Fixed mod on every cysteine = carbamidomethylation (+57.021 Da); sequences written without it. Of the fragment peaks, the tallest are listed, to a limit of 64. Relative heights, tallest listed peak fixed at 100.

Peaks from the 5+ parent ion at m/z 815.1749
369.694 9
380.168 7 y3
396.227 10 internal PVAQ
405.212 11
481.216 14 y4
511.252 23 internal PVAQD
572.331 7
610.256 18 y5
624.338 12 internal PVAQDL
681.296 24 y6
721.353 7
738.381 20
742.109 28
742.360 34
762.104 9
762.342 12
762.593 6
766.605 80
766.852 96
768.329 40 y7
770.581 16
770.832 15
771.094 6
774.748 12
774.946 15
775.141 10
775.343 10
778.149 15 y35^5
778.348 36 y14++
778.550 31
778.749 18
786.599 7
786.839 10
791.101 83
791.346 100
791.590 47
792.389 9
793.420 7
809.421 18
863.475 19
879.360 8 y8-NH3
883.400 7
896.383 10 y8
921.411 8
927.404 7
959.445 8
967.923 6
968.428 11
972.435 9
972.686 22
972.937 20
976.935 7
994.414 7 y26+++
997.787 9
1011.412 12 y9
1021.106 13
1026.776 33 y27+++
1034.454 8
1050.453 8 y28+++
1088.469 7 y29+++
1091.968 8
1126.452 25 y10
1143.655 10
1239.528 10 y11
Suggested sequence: AIPVAQDLNAPSDWDSRGKDSYETSQLDDQSAETHSH with an M+1 precursor [90%]
PTMs: none; Bond coverage: 15 of 36

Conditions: The specimen is from Homo sapiens. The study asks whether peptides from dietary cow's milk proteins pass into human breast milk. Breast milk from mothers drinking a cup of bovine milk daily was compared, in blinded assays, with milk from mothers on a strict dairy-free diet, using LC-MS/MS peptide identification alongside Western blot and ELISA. Breast milk peptide extracts analysed by HPLC-high resolution MS/MS on a Q Exactive instrument; peptides matched to bovine milk proteins. Sample details: material: breast milk. MS2 fragmentation method: HCD.